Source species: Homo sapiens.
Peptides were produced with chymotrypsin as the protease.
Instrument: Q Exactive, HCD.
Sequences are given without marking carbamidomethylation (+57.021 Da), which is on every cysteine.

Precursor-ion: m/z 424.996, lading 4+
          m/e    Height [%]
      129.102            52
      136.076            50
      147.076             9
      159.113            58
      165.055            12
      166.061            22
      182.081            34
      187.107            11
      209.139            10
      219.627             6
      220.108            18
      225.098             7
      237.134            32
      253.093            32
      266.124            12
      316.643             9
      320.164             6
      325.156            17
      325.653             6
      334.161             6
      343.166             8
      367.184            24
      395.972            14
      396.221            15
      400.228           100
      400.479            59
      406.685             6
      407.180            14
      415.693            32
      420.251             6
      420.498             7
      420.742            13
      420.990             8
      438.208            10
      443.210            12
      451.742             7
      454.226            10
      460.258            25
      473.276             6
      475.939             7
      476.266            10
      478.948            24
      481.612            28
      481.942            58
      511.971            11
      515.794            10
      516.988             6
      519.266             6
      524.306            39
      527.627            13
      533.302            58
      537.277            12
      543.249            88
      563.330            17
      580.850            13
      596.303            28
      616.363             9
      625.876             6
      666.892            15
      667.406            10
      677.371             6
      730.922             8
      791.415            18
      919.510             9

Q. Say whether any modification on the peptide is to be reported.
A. No modification to report.

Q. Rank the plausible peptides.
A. VHQTAIKKNNPRKY
Estimated confidence: firm

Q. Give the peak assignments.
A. 136.076 is Imm-Y, 147.076 is y2-17^2+, 182.081 is y1, 209.139 is a2, 237.134 is b2, 400.228 is y13^4+, 400.479 is y13^4+ isotope, 420.742 is precursor-17^4+, 420.990 is precursor-17^4+ isotope, 438.208 is int HQTA, 451.742 is y7-17^2+, 460.258 is y7^2+, 515.794 is y8-17^2+, 519.266 is b5-18, 524.306 is y8^2+, 533.302 is y13^3+, 537.277 is b5, 563.330 is y4, 580.850 is y9^2+, 616.363 is y10^2+, 666.892 is y11^2+, 677.371 is y5, 730.922 is y12^2+, 791.415 is y6, 919.510 is y7